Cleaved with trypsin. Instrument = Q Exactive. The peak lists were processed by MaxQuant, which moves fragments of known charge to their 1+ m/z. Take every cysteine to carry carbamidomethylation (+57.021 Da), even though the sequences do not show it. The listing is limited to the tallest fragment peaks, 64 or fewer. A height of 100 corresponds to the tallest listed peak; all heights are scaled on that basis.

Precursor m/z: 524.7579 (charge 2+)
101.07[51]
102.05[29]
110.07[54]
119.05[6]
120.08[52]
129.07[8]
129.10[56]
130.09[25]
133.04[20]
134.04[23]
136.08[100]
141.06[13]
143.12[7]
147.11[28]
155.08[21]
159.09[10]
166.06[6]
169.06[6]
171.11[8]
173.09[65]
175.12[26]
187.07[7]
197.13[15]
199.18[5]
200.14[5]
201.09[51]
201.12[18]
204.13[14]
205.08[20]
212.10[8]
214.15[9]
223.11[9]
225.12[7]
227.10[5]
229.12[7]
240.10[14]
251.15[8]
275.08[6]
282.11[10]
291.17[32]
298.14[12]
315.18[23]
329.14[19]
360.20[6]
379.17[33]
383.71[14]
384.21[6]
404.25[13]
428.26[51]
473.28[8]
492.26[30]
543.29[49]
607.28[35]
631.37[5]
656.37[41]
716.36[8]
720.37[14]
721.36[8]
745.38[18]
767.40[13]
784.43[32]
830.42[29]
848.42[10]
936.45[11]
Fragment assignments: y1 +R 175.12; y3 +GM(+15.99) 379.17; y4 +L 492.26; y5 +D 607.28; y6 +L 720.37; y7 +Q 848.42; b2 +AE 201.09; b3 +Q 329.14; y3-CH4SO 315.18; y4-CH4SO 428.26; y5-CH4SO 543.29; y6-CH4SO 656.37; y7-CH4SO 784.43; y7-H2O 830.42; a2 173.09; imm Q 101.07; imm E 102.05
Putative IDs:
  AEQLDLGM(+15.99)R (very high)
Mods: oxidation on M8 | Mass error: -0.6 ppm | Share of listed intensity explained: 43% | Bond coverage: 6 of 8 | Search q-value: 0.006 | Order not fixed by the main ion series: A1-E2, G7-M8